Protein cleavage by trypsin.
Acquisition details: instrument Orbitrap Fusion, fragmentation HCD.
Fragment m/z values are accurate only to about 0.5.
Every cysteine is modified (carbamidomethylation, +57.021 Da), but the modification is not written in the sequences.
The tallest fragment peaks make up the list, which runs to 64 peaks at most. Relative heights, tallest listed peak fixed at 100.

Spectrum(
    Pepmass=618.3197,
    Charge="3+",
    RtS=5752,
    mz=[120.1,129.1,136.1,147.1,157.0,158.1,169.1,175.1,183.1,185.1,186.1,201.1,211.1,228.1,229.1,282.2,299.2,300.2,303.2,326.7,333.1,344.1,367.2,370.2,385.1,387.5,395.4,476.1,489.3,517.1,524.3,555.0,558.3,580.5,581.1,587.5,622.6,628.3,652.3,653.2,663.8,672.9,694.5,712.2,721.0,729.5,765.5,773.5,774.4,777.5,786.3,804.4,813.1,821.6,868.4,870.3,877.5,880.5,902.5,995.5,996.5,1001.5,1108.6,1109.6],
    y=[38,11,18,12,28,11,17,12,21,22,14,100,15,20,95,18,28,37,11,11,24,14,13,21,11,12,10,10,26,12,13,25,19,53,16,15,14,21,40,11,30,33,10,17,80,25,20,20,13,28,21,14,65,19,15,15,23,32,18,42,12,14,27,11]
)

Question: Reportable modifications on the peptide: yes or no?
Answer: No modification to report.

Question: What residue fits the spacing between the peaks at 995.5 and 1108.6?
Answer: The peaks are 113.1 apart, matching leucine or isoleucine (L/I) with residue mass 113.1.

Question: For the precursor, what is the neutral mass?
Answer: M = (m/z − 1.00728) × 3 = 1851.937 Da.

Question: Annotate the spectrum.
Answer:
147.1  y1+ +K
303.2  y2+ +R
489.3  y4+ +GE
652.3  y5+ +Y
765.5  y6+ +I
880.5  y7+ +D
995.5  y8+ +D
1108.6  y9+ +L
555.0  y9++
628.3  y10++ +F
663.8  y11++ +A
721.0  y12++ +N
777.5  y13++ +I
813.1  y14++ +A
877.5  y15++ +E
229.1  b2+ +VE
300.2  b3+ +A
129.1  y1-H2O+
211.1  b2-H2O+
201.1  a2+
120.1  F immonium
136.1  Y immonium
653.2  y5+ iso1
996.5  y8+ iso1
1109.6  y9+ iso1

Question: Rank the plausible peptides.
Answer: VEAINAFLDDIYGERK (prob. 99%)